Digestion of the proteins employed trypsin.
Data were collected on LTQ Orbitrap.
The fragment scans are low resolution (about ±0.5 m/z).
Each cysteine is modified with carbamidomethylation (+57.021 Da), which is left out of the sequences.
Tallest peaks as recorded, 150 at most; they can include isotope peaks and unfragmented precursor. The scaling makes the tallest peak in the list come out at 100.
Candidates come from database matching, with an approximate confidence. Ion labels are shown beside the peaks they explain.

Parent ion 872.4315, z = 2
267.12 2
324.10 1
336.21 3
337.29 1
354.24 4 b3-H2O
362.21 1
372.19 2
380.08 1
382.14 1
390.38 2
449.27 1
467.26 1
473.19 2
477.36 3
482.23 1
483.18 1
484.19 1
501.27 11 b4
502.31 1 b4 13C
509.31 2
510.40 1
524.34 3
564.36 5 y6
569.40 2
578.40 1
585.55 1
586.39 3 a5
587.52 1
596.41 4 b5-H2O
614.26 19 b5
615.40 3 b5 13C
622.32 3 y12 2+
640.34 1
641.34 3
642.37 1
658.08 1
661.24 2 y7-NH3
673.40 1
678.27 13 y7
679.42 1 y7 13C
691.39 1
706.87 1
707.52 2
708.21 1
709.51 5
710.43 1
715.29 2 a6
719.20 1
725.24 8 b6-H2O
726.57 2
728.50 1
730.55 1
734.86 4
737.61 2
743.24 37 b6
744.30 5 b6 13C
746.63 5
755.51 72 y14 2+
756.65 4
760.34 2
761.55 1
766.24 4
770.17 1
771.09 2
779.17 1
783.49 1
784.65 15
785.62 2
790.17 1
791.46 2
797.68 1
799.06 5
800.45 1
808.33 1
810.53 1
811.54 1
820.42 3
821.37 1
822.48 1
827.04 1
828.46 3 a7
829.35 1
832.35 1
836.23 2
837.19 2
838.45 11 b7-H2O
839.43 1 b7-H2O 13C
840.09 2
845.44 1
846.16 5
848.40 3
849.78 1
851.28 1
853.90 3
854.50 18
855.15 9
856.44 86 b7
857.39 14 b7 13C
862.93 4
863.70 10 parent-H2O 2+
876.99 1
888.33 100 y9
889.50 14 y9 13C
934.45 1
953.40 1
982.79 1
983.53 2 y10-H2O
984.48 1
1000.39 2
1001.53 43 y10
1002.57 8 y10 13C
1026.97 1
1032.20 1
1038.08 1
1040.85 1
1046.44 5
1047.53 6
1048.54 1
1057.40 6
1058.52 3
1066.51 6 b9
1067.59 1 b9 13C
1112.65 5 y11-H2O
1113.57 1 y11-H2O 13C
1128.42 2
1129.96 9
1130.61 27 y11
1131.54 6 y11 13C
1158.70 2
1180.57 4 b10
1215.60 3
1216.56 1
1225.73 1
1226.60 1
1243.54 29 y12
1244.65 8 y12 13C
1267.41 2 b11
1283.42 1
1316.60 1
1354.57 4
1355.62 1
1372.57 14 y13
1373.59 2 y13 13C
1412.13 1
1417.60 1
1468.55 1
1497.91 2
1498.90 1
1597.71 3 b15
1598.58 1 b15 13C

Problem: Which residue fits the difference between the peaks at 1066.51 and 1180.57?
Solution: Gap 114.06: asparagine (N), residue mass 114.04.

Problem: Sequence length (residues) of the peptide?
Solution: The peptide is 16 residues long.

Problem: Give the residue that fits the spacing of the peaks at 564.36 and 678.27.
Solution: Taking the difference yields 113.91, in agreement with asparagine (N), residue mass 114.04.

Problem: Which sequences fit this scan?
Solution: {"FSHELELPINSSGGEK": "99%"}

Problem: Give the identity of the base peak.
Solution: m/z 888.33 = y9; the last 9 residues (PINSSGGEK), charge 1+.

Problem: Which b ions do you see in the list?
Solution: b4, b5, b6, b7, b9, b10, b11 and b15.

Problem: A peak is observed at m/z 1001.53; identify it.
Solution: mz=1001.53; ion=y10; description=the last 10 residues (LPINSSGGEK), charge 1+